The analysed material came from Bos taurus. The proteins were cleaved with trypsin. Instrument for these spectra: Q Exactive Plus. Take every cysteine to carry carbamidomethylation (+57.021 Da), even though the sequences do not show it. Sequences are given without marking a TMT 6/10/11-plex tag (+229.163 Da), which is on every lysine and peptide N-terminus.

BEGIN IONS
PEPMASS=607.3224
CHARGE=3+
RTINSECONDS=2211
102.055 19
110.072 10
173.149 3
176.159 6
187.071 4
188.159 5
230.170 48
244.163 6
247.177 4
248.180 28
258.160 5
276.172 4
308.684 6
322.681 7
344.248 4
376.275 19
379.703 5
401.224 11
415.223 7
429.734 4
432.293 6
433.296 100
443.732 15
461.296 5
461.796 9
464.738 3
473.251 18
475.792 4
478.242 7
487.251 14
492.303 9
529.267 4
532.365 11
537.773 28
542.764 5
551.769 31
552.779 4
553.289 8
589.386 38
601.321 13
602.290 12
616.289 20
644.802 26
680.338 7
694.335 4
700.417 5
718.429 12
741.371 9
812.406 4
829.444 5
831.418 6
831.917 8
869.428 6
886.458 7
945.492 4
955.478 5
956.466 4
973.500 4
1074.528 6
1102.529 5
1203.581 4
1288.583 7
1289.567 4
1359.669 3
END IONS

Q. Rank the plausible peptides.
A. REEGGAGSEEGVGK
Confidence in the match: 99%
Alternatives: none

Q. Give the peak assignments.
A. 376.275 is y1; 433.296 is y2; 532.365 is y3; 589.386 is y4; 718.429 is y5; 258.160 is b2(2+); 322.681 is b3(2+); 379.703 is b5(2+); 415.223 is b6(2+); 886.458 is b7; 443.732 is b7(2+); 487.251 is b8(2+); 1102.529 is b9; 551.769 is b9(2+); 616.289 is b10(2+); 1288.583 is b11; 644.802 is b11(2+); 694.335 is b12(2+); 700.417 is y5-H2O; 741.371 is b5-NH3; 812.406 is b6-NH3; 869.428 is b7-NH3; 955.478 is b8-H2O; 956.466 is b8-NH3; 478.242 is b8-H2O(2+); 542.764 is b9-H2O(2+); 601.321 is precursor-H2O(3+); 187.071 is int EG; 102.055 is immonium E; 230.170 is cleaved tag